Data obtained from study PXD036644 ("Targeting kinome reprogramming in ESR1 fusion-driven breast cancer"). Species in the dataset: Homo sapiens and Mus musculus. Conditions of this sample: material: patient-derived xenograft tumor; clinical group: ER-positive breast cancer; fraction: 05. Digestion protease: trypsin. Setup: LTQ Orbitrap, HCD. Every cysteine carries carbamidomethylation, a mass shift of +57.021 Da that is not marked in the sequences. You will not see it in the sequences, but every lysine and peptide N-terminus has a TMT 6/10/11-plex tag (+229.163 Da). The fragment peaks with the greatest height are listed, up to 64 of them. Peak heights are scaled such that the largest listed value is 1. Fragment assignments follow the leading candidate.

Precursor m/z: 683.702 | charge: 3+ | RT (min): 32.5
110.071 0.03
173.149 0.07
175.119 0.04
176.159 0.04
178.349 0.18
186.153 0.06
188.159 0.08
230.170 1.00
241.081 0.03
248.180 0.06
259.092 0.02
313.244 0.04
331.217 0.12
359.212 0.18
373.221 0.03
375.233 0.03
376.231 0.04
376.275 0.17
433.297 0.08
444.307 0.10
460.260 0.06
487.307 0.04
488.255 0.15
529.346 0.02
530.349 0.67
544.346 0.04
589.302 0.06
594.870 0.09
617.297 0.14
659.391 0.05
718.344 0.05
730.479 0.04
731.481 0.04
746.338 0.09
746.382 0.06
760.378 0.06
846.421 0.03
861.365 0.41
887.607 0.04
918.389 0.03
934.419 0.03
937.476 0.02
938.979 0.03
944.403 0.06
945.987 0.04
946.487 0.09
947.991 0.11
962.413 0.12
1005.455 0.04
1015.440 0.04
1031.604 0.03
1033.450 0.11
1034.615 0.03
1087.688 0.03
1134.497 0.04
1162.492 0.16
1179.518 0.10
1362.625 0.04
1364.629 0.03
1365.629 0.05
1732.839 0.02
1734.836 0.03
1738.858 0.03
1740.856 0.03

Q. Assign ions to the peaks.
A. 230.170 -> cleaved tag | 241.081 -> internal-EE-18 | 259.092 -> internal-EE | 331.217 -> a1 | 359.212 -> b1 | 376.275 -> y1 | 433.297 -> y2 | 444.307 -> y4^2+ | 460.260 -> a2 | 487.307 -> internal-EK | 488.255 -> b2 | 530.349 -> y3 | 544.346 -> y6^2+ | 589.302 -> a3 | 594.870 -> y7^2+ | 617.297 -> b3 | 659.391 -> internal-TAEK | 718.344 -> a4 | 746.338 -> b4 | 760.378 -> b9^2+ | 861.365 -> b5 | 887.607 -> y4 | 934.419 -> a6 | 944.403 -> b6-18 | 962.413 -> b6 | 1005.455 -> a7 | 1015.440 -> b7-18 | 1033.450 -> b7 | 1087.688 -> y6 | 1134.497 -> a8 | 1162.492 -> b8

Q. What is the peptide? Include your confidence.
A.
  EEEEDTAEKPGK (very strong)

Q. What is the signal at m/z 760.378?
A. The peak at m/z 760.378 comes from b9^2+, that is, the first 9 residues (EEEEDTAEK), charge 2+.

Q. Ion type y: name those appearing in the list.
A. y1, y2, y3, y4, y6 and y7.